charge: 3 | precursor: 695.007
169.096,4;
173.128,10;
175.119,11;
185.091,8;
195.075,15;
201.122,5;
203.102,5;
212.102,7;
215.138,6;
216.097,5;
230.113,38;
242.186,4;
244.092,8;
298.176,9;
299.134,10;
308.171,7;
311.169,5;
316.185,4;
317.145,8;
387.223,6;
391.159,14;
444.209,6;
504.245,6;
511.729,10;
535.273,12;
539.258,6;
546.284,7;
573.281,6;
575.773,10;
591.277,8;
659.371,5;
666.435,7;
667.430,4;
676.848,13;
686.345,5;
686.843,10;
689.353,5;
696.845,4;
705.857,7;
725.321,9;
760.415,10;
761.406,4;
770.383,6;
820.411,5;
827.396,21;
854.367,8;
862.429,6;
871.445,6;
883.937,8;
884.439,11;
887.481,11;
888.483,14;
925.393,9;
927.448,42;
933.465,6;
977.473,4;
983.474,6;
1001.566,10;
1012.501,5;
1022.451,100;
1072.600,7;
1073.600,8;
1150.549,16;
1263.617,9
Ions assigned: 175.119 (y1), 539.258 (y4), 725.321 (y6), 854.367 (y7), 925.393 (y8), 1022.451 (y9), 511.729 (y9 2+), 1150.549 (y10), 575.773 (y10 2+), 1263.617 (y11), 705.857 (y12 2+), 770.383 (y13 2+), 827.396 (y14 2+), 883.937 (y15 2+), 927.448 (y16 2+), 230.113 (b2), 317.145 (b3), 933.465 (b8), 696.845 (y12-H2O 2+), 212.102 (b2-H2O), 299.134 (b3-H2O), 169.096 (int PA), 173.128 (int SI-CO), 201.122 (int SI), 216.097 (int QS), 242.186 (int LK), 244.092 (int NE), 391.159 (int NEF), 444.209 (int SINE), 504.245 (int INEF), 884.439 (y15 2+ 13C)
Call: TQSINEFLKPAEGENYSR - very strong
Monoisotopic mass: 2082.0018 Da
Residues whose order the peaks leave open: T1-Q2, G13-E14, N15-S17

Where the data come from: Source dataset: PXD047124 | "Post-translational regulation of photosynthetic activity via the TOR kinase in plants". Source organism: Nicotiana benthamiana. The sample: material: leaf; treatment: AZD-8055 (TOR inhibitor); dose: 10 µM. Protease for the digest: trypsin. Peptides were fragmented with HCD and the spectra were recorded on Q Exactive.